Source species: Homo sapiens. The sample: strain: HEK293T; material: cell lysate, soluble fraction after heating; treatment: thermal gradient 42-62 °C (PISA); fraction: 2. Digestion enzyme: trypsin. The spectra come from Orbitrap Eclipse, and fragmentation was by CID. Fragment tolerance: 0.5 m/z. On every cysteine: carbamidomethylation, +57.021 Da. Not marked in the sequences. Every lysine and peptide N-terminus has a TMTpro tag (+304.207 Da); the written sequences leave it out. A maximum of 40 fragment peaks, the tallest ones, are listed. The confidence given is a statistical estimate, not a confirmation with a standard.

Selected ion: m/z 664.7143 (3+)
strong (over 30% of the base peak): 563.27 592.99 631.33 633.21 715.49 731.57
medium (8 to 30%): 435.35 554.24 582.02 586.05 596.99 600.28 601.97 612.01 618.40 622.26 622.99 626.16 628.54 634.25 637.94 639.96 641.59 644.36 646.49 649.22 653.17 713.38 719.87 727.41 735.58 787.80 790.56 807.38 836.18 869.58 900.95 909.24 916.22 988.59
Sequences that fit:
1. LLSLPCTLNLQLM[Oxidation]R (0.99)
Mods: oxidation on M13 | Calculated monoisotopic mass: 1991.1232 Da | Precursor mass error: -1.1 ppm | Matched intensity: 48% | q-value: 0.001 | Neutral mass: 1991.121 Da | Order not fixed by the main ion series: L1-S3, P5-C6, T7-L8, N9-L10, M13-R14
Peak assignments: 435.35: y3; 563.27: y4; 592.99: b8-H2O^2; 601.97: b8^2; 618.40: b3; 631.33: y10^2; 715.49: b10^2; 731.57: b4 or y12^2; 790.56: y6; 836.18: b12^2; 988.59: b6